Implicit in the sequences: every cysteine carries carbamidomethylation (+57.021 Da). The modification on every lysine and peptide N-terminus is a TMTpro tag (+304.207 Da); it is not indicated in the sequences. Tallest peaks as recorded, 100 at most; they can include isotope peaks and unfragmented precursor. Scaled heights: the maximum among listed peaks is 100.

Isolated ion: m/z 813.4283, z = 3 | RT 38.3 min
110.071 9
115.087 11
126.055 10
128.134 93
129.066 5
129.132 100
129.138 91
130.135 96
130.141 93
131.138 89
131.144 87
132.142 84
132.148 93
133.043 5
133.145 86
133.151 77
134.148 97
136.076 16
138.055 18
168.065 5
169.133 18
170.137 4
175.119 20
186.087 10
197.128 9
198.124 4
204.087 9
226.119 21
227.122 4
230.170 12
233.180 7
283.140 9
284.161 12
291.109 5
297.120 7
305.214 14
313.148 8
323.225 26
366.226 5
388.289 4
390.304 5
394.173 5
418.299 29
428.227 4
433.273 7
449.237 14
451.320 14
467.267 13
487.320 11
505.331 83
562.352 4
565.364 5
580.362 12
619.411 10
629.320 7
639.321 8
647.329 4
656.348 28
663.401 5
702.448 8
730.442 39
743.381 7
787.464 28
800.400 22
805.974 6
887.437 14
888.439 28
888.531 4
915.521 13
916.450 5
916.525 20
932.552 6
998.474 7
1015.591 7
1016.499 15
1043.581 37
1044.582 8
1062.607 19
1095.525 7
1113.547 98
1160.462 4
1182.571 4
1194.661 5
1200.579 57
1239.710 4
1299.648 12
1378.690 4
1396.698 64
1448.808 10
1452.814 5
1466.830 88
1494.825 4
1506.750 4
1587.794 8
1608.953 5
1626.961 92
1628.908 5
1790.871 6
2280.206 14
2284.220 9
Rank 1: LSPQGQQPVSPQSGSPQQQR
Posterior probability: 99%
Next best: none
Modifications: only the fixed ones; Chemical formula: C96[13C]7H169N31[15N]2O35; Calculated mass: 2437.2634 Da; Intensity explained: 62%; Protein: Synapsin-3 (Syn3, O70441); Position in protein: 460-479; Species: Rattus norvegicus; Observed mass: 2437.263 Da; Stretches of unproven order: P3-Q4, P8-V9, S10-Q12, P16-Q19
What each peak is: reporter ion (128.134), reporter ion (129.132), reporter ion (129.138), reporter ion (130.135), reporter ion (130.141), reporter ion (131.138), reporter ion (131.144), reporter ion (132.142), reporter ion (132.148), reporter ion (133.145), reporter ion (133.151), reporter ion (134.148), y1 (175.119), int PQG (283.140), int PVS (284.161), intact tag (305.214), a1 (390.304), b1 (418.299), b2-H2O (487.320), b2 (505.331), y5-NH3 (639.321), y5 (656.348), a4 (702.448), b4 (730.442), y6 (743.381), b5 (787.464), y7 (800.400), y8 (887.437), b6 (915.521), y9-NH3 (998.474), a7 (1015.591), b7 (1043.581), b7+i (1044.582), y10-NH3 (1095.525), b9 (1239.710)

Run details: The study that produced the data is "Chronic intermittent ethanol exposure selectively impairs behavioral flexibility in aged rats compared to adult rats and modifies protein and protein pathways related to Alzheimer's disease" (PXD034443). organism=Rattus norvegicus. Recorded for this sample: material: hippocampus; time: aged (70 weeks old at start); tmt mix: ethanol gavage and water gavage rats; fraction: 2. The digesting enzyme was trypsin. Measured on Q Exactive HF.